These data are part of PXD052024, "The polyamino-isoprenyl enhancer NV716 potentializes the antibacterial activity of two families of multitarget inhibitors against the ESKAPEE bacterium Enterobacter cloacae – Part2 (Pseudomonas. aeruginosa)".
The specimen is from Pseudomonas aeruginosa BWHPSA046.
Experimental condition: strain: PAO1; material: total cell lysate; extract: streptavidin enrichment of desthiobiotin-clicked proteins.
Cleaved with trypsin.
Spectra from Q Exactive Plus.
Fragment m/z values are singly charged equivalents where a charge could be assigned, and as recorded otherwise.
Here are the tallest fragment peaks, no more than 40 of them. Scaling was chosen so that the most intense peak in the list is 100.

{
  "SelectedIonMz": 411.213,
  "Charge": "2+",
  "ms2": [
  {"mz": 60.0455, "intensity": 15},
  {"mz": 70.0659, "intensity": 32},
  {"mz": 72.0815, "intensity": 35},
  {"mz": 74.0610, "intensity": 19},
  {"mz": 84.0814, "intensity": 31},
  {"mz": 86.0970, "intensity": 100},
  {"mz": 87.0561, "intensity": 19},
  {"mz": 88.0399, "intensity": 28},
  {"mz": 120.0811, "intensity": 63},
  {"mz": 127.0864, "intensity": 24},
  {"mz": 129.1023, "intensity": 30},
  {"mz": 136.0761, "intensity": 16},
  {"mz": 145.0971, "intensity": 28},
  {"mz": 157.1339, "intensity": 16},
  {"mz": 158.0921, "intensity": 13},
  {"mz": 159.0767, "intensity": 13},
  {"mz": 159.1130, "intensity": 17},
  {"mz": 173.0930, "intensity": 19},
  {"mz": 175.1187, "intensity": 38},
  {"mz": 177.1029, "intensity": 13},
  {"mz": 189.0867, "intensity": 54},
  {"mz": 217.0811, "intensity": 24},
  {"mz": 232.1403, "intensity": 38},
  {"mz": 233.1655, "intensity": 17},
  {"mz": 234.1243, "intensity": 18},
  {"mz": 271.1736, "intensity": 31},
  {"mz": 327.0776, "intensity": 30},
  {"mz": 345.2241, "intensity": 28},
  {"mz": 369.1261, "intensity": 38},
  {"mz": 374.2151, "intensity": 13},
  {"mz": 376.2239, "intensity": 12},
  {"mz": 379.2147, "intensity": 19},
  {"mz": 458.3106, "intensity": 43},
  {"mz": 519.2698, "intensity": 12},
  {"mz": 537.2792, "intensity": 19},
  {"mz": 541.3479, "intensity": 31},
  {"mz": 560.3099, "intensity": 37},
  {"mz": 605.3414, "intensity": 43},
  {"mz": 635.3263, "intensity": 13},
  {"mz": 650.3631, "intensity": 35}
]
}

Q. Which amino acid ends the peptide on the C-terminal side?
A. R = arginine.

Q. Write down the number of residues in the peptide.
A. Number of residues: 7.

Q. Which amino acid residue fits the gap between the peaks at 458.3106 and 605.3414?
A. Gap of 147.0308 observed, consistent with residue mass 147.0354 for methionine (M) with oxidation.

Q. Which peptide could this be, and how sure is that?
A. SEM[Oxidation]LIGR
Certainty: 99%
Runners-up: none found

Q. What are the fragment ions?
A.
| m/z | ion |
|---|---|
| 60.05 | a1 |
| 86.10 | immonium L/I |
| 158.09 | y1-NH3 |
| 175.12 | y1 |
| 189.09 | a2 |
| 217.08 | b2 |
| 232.14 | y2 |
| 345.22 | y3 |
| 379.21 | precursor-CH4SO++ |
| 458.31 | y4 |
| 541.35 | y5-CH4SO |
| 605.34 | y5 |

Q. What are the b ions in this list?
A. b2.

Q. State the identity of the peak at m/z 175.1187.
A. The ion at m/z 175.1187 is y1, corresponding to the last residue (R), charge 1+.